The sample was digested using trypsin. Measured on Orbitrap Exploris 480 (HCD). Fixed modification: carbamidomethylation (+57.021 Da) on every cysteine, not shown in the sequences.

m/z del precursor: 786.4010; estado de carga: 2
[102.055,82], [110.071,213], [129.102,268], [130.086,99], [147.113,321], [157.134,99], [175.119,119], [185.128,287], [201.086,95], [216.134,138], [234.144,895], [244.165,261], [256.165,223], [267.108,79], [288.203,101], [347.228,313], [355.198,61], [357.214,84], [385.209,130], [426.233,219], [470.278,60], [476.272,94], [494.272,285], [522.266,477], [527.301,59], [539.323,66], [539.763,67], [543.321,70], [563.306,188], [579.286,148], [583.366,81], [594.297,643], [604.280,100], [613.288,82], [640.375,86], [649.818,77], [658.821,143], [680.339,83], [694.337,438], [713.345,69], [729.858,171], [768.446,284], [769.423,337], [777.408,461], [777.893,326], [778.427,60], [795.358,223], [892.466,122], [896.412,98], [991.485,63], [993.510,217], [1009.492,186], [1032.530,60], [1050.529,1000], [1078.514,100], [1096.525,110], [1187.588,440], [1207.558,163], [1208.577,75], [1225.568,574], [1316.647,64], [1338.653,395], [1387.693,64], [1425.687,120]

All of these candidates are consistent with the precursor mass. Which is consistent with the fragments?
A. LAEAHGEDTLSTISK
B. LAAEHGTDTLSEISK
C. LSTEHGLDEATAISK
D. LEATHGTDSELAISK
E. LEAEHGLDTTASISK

B - LAAEHGTDTLSEISK.

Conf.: very high
Assignments:
- 102.055: immonium E
- 110.071: immonium H
- 129.102: y(1)-H2O+
- 130.086: y(1)-NH3+
- 147.113: y(1)+
- 157.134: a(2)+
- 185.128: b(2)+
- 201.086: internal-AE
- 216.134: y(2)-H2O+
- 234.144: y(2)+
- 256.165: b(3)+
- 267.108: internal-EH
- 347.228: y(3)+
- 357.214: a(4)+
- 385.209: b(4)+
- 476.272: y(4)+
- 494.272: a(5)+
- 522.266: b(5)+
- 539.763: b(11)-H2O++
- 563.306: y(5)+
- 579.286: b(6)+
- 594.297: y(11)++
- 604.280: b(12)-H2O++
- 613.288: b(12)++
- 649.818: y(12)-H2O++
- 658.821: y(12)++
- 680.339: b(7)+
- 694.337: y(13)++
- 713.345: b(14)++
- 729.858: y(14)++
- 777.893: precursor-NH3++
- 795.358: b(8)+
- 892.466: y(8)+
- 896.412: b(9)+
- 991.485: b(10)-H2O+
- 993.510: y(9)+
- 1009.492: b(10)+
- 1032.530: y(10)-H2O+
- 1050.529: y(10)+
- 1078.514: b(11)-H2O+
- 1096.525: b(11)+
- 1187.588: y(11)+
- 1207.558: b(12)-H2O+
- 1225.568: b(12)+
- 1338.653: b(13)+
- 1425.687: b(14)+